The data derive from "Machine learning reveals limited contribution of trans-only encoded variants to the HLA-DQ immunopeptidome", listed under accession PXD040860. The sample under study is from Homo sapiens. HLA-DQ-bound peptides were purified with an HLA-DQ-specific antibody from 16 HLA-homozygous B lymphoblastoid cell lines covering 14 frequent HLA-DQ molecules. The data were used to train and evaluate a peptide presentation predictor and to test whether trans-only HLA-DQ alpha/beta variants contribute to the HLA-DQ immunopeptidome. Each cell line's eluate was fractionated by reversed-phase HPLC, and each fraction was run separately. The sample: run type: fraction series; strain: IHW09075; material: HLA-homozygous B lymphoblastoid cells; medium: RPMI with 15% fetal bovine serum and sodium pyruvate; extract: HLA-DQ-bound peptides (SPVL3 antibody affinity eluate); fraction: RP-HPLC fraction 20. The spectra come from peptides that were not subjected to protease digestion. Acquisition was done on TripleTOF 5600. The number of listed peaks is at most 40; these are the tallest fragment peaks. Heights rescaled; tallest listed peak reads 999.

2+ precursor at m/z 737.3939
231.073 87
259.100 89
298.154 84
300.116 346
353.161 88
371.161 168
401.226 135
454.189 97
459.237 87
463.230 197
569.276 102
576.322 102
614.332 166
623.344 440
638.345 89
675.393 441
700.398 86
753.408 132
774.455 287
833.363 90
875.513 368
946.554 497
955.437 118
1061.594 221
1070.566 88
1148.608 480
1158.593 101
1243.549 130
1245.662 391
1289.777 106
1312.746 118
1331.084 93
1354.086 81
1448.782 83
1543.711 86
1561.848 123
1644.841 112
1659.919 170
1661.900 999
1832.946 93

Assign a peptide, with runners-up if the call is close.
DLPSDATVVLNRSS
Probability: 0.99

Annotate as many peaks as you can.
946.554 y(9)
1148.608 y(11)
675.393 y(6)
623.344 y(12)++
1245.662 y(12)
875.513 y(8)
774.455 y(7)
1061.594 y(10)
463.230 y(4)
371.161 PSDA internal
614.332 y(12)-H2O++
576.322 y(5)

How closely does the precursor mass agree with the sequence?
The deviation from the calculated m/z of 737.3808 is +17.7 ppm.

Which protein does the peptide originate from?
Lysosome-associated membrane glycoprotein 1 (LAMP1, P11279), residues 66 to 79.

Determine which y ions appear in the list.
y4, y5, y6, y7, y8, y9, y10, y11 and y12.